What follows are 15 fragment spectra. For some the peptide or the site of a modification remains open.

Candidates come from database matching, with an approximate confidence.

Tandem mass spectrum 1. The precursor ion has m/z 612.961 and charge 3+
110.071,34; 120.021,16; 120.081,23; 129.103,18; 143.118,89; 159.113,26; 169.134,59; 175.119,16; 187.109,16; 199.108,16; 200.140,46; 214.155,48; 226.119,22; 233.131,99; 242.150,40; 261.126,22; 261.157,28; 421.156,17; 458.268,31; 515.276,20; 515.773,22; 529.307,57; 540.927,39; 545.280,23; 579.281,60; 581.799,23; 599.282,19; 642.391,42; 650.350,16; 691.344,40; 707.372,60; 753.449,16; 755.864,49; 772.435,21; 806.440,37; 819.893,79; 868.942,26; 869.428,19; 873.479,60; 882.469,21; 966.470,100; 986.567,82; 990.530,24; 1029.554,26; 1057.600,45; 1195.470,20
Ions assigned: 175.119 y1 +R, 458.268 y4 +VSP, 529.307 y5 +A, 642.391 y6 +I, 599.282 y11^2+, 691.344 y13^2+ +AI, 755.864 y14^2+ +E, 819.893 y15^2+ +Q, 579.281 y16^3+ +P, 199.108 b2 +TP
Potential peptides:
  TPQEAIMDGTEIAVSPR with a sodium ion in place of a proton (+21.982 Da) (unlocalised): fairly high, 90%
Protein match: E3 ubiquitin-protein ligase RING1 (RING1, Q06587)

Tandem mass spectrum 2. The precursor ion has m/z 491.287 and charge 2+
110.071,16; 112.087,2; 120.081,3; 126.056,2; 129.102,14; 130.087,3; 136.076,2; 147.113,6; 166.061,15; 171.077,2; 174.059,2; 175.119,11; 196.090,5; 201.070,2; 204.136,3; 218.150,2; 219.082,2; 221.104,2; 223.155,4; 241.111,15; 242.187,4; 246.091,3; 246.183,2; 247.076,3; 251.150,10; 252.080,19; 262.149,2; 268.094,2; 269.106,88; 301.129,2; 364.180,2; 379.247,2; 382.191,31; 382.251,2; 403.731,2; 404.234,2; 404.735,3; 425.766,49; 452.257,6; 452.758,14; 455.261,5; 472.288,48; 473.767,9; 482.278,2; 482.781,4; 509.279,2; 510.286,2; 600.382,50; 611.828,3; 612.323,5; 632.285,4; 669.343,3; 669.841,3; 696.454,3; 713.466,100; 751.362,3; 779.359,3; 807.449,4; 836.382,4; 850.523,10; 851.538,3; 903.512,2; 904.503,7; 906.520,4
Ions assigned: 175.119 y1 +R, 262.149 y2 +S, 472.288 y4 +PI, 600.382 y5 +K, 713.466 y6 +L, 850.523 y7 +H, 425.766 y7^2+, 269.106 b2 +MH, 382.191 b3 +L, 510.286 b4 +K, 807.449 b7 +PIS, 404.234 b7^2+, 455.261 y4-17, 364.180 b3-18, 241.111 a2, 482.278 p-18^2+, 223.155 HL-28 internal, 242.187 LK internal, 251.150 HL internal, 379.247 HLK internal, 110.071 imm. H, 112.087 imm. R-17
Potential peptides:
  MHLKPISR: high, 99%
Protein match: Splicing factor U2AF 35 kDa subunit (U2AF1, Q01081) | Termini: one end was not made by the enzyme | Order taken from the database: P5-I6

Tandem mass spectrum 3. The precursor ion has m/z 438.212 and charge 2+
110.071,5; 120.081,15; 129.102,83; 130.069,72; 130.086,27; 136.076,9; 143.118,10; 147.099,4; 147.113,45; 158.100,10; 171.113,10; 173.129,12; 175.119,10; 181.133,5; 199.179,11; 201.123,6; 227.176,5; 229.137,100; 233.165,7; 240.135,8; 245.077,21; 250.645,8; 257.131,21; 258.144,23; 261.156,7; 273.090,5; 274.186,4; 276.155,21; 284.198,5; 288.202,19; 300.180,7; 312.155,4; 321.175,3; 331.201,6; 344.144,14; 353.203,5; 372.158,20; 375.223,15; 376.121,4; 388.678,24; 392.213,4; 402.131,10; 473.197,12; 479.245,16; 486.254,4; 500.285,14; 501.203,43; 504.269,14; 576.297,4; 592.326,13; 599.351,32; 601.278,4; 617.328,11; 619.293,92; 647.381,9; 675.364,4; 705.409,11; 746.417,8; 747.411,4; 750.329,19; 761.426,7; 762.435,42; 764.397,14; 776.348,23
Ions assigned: 147.113 y1 +K, 276.155 y2 +E, 375.223 y3 +V, 504.269 y4 +E, 619.293 y5 +D, 750.329 y6 +M, 257.131 b2 +[Delta:H(2)C(2)]-VM, 372.158 b3 +D, 501.203 b4 +E, 129.102 y1-18, 130.086 y1-17, 258.144 y2-18, 486.254 y4-18, 601.278 y5-18, 229.137 a2, 245.077 DE internal, 344.144 DEV internal
Potential peptides:
  [Delta:H(2)C(2)]-VMDEVEK: fairly high, 85%
Protein match: Putative RNA-binding protein Luc7-like 2 (LUC7L2, Q9Y383) | Order taken from the database: none

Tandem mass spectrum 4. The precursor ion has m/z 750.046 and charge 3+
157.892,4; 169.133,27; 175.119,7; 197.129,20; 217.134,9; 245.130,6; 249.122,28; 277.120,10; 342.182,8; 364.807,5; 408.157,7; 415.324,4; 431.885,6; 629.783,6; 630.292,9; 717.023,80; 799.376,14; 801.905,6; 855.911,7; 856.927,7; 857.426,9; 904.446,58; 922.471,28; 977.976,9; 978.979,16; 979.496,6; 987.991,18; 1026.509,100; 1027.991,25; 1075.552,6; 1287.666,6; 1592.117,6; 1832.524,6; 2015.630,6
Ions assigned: 175.119 y1 +R, 629.783 y9^2+, 799.376 y12^2+ +PLE, 855.911 y13^2+ +L, 904.446 y14^2+ +P, 977.976 y15^2+ +F, 1026.509 y16^2+ +P, 717.023 y17^3+ +P, 197.129 b2 +VP, 169.133 a2, 217.134 PF-28 internal, 245.130 PF internal, 342.182 PPF internal
Potential peptides:
  VPPFPLPLEPC[Carbamidomethyl]TQEFLWR, carrying a sodium ion in place of a proton (+21.982 Da) at an undetermined site: low, 40%

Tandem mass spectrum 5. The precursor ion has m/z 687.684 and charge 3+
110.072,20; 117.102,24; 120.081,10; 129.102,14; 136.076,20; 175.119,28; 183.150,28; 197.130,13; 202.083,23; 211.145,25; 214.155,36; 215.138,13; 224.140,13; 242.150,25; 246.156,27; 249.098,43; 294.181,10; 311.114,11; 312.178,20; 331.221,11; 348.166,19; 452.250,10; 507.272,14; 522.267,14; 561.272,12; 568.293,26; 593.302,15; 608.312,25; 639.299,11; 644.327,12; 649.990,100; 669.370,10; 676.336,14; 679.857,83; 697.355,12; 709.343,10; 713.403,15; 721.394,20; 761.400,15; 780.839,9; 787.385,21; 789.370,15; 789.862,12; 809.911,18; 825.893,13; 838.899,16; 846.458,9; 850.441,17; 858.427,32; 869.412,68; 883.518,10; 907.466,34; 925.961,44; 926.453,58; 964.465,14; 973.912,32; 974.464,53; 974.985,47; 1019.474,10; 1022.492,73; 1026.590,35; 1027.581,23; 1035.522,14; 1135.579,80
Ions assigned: 175.119 y1 +R, 246.156 y2 +A, 522.267 y4 +FE, 593.302 y5 +A, 787.385 y7 +GH, 697.355 y12^2+, 825.893 y14^2+ +QE, 869.412 y15^2+ +S, 925.961 y16^2+ +L, 649.990 y17^3+ +P, 211.145 b2 +IP, 183.150 a2, 110.072 imm. H, 120.081 imm. F
Potential peptides:
  IPLSQEEITLQGHAFEAR plus a sodium ion in place of a proton (+21.982 Da), site not determined: fairly high, 90%
Protein match: Methylcrotonoyl-CoA carboxylase subunit alpha, mitochondrial (MCCC1, Q96RQ3)

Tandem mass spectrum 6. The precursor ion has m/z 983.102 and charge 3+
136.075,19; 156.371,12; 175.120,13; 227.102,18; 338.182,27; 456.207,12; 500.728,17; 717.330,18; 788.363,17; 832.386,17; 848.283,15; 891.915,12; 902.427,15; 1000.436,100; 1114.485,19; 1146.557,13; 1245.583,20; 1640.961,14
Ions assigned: 175.120 y1 +R, 338.182 y2 +Y, 717.330 y5 +TYD, 788.363 y6 +A, 1000.436 y8 +PD, 500.728 y8^2+, 1114.485 y9 +N, 1146.557 b10, 1245.583 b11 +V, 902.427 b8-18, 227.102 PE internal, 136.075 imm. Y
Potential peptides:
  IGTPYWMAPEVIAC[Carbamidomethyl]DENPDATYDYR: fairly high, 90%
Termini: one end was not made by the enzyme | Order taken from the database: I1-E10, I12-E16, P18-D19, T21-D23

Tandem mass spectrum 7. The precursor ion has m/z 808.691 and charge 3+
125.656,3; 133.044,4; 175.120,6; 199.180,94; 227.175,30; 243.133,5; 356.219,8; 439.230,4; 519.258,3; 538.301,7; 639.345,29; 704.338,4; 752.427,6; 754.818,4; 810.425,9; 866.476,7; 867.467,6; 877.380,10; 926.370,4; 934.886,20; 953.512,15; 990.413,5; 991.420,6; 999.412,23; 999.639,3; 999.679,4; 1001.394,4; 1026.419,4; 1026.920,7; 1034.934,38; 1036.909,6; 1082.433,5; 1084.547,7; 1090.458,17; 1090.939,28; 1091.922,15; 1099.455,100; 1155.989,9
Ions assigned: 175.120 y1 +R, 439.230 y3 +TY, 538.301 y4 +V, 639.345 y5 +T, 752.427 y6 +I, 866.476 y7 +N, 953.512 y8 +S, 1084.547 y9 +M, 934.886 y15^2+, 999.412 y16^2+ +E, 1034.934 y17^2+ +A, 1099.455 y18^2+ +E, 1155.989 y19^2+ +I, 227.175 b2 +LI, 356.219 b3 +E, 926.370 y15-17^2+, 990.413 y16-18^2+, 1026.419 y17-17^2+, 1090.458 y18-18^2+, 1090.939 y18-17^2+, 199.180 a2, 243.133 IE internal, 133.044 imm. C(cam), 1026.920 y17-17^2+ isotope
Potential peptides:
  LIEAEDNMNC[Carbamidomethyl]QMSNITVTYR + a sodium ion in place of a proton (+21.982 Da) (site open): fairly high, 90%
Protein match: Small nuclear ribonucleoprotein Sm D3 (SNRPD3, P62318)

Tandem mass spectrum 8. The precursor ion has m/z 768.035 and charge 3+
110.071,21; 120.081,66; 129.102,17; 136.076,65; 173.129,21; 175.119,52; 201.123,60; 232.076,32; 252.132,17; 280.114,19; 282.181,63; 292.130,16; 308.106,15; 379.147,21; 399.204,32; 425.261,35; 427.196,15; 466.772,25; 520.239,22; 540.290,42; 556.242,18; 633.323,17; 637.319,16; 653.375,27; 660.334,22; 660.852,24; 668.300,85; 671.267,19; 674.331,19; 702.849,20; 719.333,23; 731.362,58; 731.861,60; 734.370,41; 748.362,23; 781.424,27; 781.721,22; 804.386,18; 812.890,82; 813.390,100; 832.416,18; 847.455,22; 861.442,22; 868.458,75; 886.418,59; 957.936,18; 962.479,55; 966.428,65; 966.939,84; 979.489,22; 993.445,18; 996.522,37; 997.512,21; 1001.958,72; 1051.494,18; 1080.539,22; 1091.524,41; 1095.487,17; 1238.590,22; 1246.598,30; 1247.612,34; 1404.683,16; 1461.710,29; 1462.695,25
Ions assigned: 175.119 y1 +R, 425.261 y3 +HI, 540.290 y4 +N[Deamidated], 653.375 y5 +I, 781.424 y6 +Q, 868.458 y7 +S, 996.522 y8 +Q, 1246.598 y10 +SY, 674.331 y11^2+ +T, 1404.683 y12 +G, 702.849 y12^2+, 1461.710 y13 +G, 731.362 y13^2+, 812.890 y14^2+ +Y, 886.418 y15^2+ +F, 966.428 y16^2+ +C[Carbamidomethyl], 1001.958 y17^2+ +A, 1051.494 y18^2+ +V, 201.123 b2 +LS, 979.489 y8-17, 804.386 y14-17^2+, 957.936 y16-17^2+, 993.445 y17-17^2+, 282.181 b3-18, 173.129 a2, 232.076 AC[Carbamidomethyl] internal, 292.130 YQ internal, 308.106 C[Carbamidomethyl]F internal, 110.071 imm. H, 120.081 imm. F, 136.076 imm. Y, 731.861 y13^2+ isotope, 813.390 y14^2+ isotope, 1247.612 y10 isotope
Potential peptides:
  LSVAC[Carbamidomethyl]FYGGTSYQSQIN[Deamidated]HIR: high, 99%
Protein match: ATP-dependent RNA helicase DDX50 (DDX50, Q9BQ39) | Order taken from the database: L1-S2, S11-Y12, H18-I19

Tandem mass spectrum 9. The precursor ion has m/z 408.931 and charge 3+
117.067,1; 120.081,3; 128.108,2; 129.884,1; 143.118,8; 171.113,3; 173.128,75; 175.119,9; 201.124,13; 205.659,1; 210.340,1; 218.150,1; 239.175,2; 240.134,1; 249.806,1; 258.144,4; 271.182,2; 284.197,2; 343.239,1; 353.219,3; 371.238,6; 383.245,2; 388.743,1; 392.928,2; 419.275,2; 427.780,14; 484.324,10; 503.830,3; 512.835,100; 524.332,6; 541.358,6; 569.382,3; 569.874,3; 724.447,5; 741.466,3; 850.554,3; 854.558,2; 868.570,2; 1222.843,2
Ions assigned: 175.119 y1 +R, 541.358 y4 +PLR, 271.182 y4^2+, 741.466 y6 +SL, 371.238 y6^2+, 854.558 y7 +L, 427.780 y7^2+, 484.324 y8^2+ +L, 512.835 y9^2+ +G, 569.382 y10^2+ +L, 201.124 b2 +SL, 258.144 b3 +G, 524.332 y4-17, 724.447 y6-17, 503.830 y9-18^2+, 240.134 b3-18, 353.219 b4-18, 173.128 a2, 143.118 LG-28 internal, 171.113 LG internal, 284.197 LGL internal
Potential peptides:
  SLGLLSLPLRR: high, 99%
Protein match: Josephin-2 (JOSD2, Q8TAC2) | Termini: one end was not made by the enzyme | Order taken from the database: S6-L7, P8-R10

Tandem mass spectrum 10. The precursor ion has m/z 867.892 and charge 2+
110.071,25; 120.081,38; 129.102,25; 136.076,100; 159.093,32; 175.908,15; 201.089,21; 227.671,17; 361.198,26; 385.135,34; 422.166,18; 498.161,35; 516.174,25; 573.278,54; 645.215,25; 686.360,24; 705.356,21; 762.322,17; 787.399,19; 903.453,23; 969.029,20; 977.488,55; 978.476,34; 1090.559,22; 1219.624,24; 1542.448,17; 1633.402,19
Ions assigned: 361.198 y2 +WR, 573.278 y4 +PD, 686.360 y5 +L, 977.488 y7 +YQ, 1090.559 y8 +I, 1219.624 y9 +E, 385.135 b4, 516.174 b5 +M, 645.215 b6 +E, 498.161 b5-18, 136.076 imm. Y, 159.093 imm. W
Potential peptides:
  EN[Ammonia-loss]GTMEIYQLPDWR: medium, 70%

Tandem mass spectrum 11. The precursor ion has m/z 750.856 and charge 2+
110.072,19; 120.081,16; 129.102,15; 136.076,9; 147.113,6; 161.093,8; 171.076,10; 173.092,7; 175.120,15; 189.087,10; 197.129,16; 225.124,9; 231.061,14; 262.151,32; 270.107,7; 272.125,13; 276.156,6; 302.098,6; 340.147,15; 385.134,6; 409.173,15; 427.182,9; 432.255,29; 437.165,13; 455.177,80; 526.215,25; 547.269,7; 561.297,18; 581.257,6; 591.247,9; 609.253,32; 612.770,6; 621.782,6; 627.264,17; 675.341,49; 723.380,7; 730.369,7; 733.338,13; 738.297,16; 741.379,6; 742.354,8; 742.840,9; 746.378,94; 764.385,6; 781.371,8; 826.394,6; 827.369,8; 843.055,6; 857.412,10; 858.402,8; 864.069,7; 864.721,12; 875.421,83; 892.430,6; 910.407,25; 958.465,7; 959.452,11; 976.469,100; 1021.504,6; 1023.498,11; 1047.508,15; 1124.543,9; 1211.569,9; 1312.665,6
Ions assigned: 147.113 y1 +K, 276.156 y2 +E, 547.269 y5 +AAQ[Deamidated], 781.371 y7 +SF, 910.407 y8 +E, 1023.498 y9 +I, 1124.543 y10 +T, 1211.569 y11 +S, 189.087 b2 +ST, 129.102 y1-18, 171.076 b2-18, 272.125 b3-18, 161.093 a2, 742.354 p-17^2+, 120.081 imm. F
Potential peptides:
  STTSTIESFAAQ[Deamidated]EK: fairly high, 85%
Protein match: Luc7-like protein 3 (LUC7L3, O95232) | Order taken from the database: S1-T2, S8-F9, A10-Q12

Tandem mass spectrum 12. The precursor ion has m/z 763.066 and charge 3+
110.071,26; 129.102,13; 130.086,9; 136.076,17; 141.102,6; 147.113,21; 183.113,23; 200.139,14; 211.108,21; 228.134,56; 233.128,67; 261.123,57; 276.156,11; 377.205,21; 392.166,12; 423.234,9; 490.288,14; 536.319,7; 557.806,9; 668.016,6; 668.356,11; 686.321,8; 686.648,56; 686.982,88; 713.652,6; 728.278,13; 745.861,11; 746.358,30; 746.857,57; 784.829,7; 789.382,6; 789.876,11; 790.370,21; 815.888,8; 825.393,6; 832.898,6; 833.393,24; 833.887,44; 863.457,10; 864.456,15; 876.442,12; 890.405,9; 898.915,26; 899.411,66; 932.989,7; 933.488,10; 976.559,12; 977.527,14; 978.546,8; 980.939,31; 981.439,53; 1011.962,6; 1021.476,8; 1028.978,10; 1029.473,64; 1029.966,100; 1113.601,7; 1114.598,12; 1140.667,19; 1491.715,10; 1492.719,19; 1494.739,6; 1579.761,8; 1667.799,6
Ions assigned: 1140.667 y10, 876.442 y16^2+, 932.989 y17^2+ +L, 668.016 y18^3+ +H, 423.234 b4, 536.319 b5 +L, 110.071 imm. H, 668.356 y18^3+ isotope, 933.488 y17^2+ isotope
Potential peptides:
  TALHLAC[Carbamidomethyl]AN[Deamidated]GHPEVVTLLVDR: very low, 25%
  AFPYSSHLIRHHRIHTGEK as its M+1 isotope: very low, 10%
More than one sequence is compatible with the scan.

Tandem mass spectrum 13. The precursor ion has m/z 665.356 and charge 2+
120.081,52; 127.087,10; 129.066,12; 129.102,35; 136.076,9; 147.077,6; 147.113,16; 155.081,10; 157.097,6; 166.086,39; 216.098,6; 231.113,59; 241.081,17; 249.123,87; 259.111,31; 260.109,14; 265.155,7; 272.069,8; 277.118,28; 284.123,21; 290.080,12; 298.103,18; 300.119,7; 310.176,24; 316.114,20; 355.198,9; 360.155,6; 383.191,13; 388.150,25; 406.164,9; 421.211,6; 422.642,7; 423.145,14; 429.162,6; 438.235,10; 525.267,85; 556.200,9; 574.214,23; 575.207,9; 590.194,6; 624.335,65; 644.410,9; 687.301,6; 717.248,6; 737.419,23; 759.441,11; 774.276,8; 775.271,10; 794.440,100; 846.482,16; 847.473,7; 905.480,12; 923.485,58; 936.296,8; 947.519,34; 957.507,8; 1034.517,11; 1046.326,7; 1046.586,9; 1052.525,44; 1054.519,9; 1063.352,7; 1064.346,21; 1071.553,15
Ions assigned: 644.410 y6, 759.441 y7 +N[Deamidated], 846.482 y8 +S, 947.519 y9 +T, 1046.586 y10 +V, 155.081 b2 +GP, 284.123 b3 +E, 383.191 b4 +V, 127.087 a2, 355.198 a4
Potential peptides:
  GPEVTSN[Deamidated]AALTLR: medium, 75%

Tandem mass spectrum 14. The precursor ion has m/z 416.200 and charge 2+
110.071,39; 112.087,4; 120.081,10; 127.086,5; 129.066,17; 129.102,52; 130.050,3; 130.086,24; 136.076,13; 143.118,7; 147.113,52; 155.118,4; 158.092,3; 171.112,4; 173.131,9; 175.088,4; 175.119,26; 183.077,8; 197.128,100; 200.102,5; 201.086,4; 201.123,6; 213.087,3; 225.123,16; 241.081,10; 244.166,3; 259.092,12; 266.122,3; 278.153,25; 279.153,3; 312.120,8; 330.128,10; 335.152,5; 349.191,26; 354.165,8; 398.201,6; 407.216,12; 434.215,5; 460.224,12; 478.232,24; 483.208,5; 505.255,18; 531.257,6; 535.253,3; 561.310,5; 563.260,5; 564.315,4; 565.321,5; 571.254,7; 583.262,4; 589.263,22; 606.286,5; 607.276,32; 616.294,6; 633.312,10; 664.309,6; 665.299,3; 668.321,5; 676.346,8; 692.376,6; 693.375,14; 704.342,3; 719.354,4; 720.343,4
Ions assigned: 147.113 y1 +K, 278.153 y2 +M, 349.191 y3 +A, 478.232 y4 +E, 589.263 y5 +E[Dehydrated], 354.165 b3 +EIE[Dehydrated], 483.208 b4 +E, 129.102 y1-18, 130.086 y1-17, 460.224 y4-18, 571.254 y5-18, 225.123 b2-18, 312.120 E[Dehydrated]EA internal
Potential peptides:
  EIE[Dehydrated]EAMK: medium, 65%
  E[Dehydrated]IEEAMK: very low, 20%
Too few site-determining ions to place the modification firmly.
Protein match: Serine/arginine-rich splicing factor 11 (SRSF11, Q05519)

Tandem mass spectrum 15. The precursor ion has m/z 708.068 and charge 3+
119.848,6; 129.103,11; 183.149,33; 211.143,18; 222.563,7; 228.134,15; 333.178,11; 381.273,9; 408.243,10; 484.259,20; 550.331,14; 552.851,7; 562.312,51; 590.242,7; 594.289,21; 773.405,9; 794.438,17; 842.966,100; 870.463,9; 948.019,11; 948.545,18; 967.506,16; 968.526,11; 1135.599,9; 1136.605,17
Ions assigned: 333.178 y2 +E[Carbamidomethyl]K, 773.405 y6, 870.463 y7 +P, 967.506 y8 +P, 484.259 y8^2+, 1135.599 y10 +PA, 794.438 y14^2+, 842.966 y15^2+ +P, 228.134 b3 +AGV, 129.103 y1-18, 183.149 PL-28 internal, 211.143 PL internal, 550.331 PPNLK internal
Potential peptides:
  AGVPLPPNLKPAPPPTIEE[Carbamidomethyl]K: very low, 35%

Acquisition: The biological source of the sample is Homo sapiens. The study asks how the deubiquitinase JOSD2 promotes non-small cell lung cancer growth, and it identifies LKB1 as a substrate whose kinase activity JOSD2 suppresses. 293FT/293T cells expressing JOSD2-HA or JOSD2-SBP (or vector); NP40/RIPA lysis; HA-bead or streptavidin pull-down; on-bead trypsin digestion; LC-MS/MS on a Q Exactive Plus. Sample conditions: material: cell lysate affinity pull-down. The protein sample was treated with trypsin for digestion. Instrument: Q Exactive Plus; fragmentation: HCD.